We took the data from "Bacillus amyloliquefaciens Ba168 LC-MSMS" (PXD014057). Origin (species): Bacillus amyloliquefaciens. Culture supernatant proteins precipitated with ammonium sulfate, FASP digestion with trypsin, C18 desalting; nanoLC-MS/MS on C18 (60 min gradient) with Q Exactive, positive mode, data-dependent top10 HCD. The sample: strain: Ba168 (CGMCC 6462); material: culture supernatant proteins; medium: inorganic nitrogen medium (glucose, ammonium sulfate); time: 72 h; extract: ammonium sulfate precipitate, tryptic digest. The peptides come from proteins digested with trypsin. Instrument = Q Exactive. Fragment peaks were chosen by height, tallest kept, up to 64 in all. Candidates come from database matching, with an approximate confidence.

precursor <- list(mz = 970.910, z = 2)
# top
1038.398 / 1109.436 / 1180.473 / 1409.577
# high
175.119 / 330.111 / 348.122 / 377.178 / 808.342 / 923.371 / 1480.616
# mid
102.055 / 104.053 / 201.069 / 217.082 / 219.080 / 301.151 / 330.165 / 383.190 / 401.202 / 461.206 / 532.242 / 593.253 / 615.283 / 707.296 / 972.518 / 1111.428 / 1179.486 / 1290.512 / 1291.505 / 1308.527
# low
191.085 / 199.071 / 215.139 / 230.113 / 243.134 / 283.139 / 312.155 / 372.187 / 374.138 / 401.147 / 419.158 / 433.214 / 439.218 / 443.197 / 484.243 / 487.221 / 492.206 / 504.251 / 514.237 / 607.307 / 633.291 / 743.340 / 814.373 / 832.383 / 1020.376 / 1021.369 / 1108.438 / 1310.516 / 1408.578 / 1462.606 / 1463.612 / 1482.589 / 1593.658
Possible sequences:
* MSELATQAAN(deam)DTNTDSDR	0.99
PTMs: deamidation on N10 | Calculated monoisotopic mass: 1939.8065 Da | Cleavages seen: 15 of 17 | Order taken from the database: M1-S2, S16-D17
Annotated peaks: imm E (102.055) | imm M (104.053) | y1 (175.119) | a2 (191.085) | SE-H2O internal (199.071) | b2-H2O (201.069) | EL-CO internal (215.139) | SE internal (217.082) | b2 (219.080) | TQ internal (230.113) | EL internal (243.134) | ATQ-H2O internal (283.139) | ATQ internal (301.151) | SEL-H2O internal (312.155) | b3-H2O (330.111) | SEL internal (330.165) | b3 (348.122) | ATQA internal (372.187) | y3 (377.178) | SELA internal (401.202) | a4 (433.214) | b4-H2O (443.197) | b4 (461.206) | y4 (492.206) | a5 (504.251) | b5-H2O (514.237) | b5 (532.242) | y5 (593.253) | b6-H2O (615.283) | b6 (633.291) | y6 (707.296) | b7-H2O (743.340) | y7 (808.342) | b8-H2O (814.373) | b8 (832.383) | y8 (923.371) | y9-NH3 (1021.369) | y9 (1038.398) | y10 (1109.436) | y11 (1180.473) | y12-H2O (1290.512) | y12-NH3 (1291.505) | y12 (1308.527) | y13 (1409.577) | y14-H2O (1462.606) | y14-H2O iso1 (1463.612) | y14 (1480.616)